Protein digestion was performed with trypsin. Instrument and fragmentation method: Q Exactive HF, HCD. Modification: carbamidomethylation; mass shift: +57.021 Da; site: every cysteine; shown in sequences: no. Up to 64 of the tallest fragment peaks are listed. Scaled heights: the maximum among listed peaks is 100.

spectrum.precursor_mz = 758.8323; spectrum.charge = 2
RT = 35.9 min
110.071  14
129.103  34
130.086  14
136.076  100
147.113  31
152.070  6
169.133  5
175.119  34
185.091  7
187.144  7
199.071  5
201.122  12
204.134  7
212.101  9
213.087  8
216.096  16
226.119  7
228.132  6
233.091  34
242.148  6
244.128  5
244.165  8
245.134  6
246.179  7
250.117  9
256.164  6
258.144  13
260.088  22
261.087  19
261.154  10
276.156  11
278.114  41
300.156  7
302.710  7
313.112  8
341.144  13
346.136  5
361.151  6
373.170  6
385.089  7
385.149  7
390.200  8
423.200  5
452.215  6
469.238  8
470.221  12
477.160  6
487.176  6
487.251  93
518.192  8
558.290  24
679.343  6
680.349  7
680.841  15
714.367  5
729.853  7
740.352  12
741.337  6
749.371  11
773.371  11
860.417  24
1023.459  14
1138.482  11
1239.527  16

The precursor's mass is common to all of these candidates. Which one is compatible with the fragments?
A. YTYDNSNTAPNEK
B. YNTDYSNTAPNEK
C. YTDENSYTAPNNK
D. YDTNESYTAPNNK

The answer is B.

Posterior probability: 0.99
Matched peaks:
129.103,y(1)-H2O
130.086,y(1)-NH3
136.076,Y immonium
147.113,y(1)
212.101,internal PN
216.096,internal NT
250.117,a(2)
258.144,y(2)-H2O
261.087,b(2)-NH3
276.156,y(2)
278.114,b(2)
341.144,internal PNE
361.151,b(3)-H2O
373.170,y(3)-NH3
390.200,y(3)
469.238,y(4)-H2O
470.221,y(4)-NH3
477.160,b(4)-NH3
487.251,y(4)
558.290,y(5)
773.371,y(7)
860.417,y(8)
1023.459,y(9)
1138.482,y(10)
1239.527,y(11)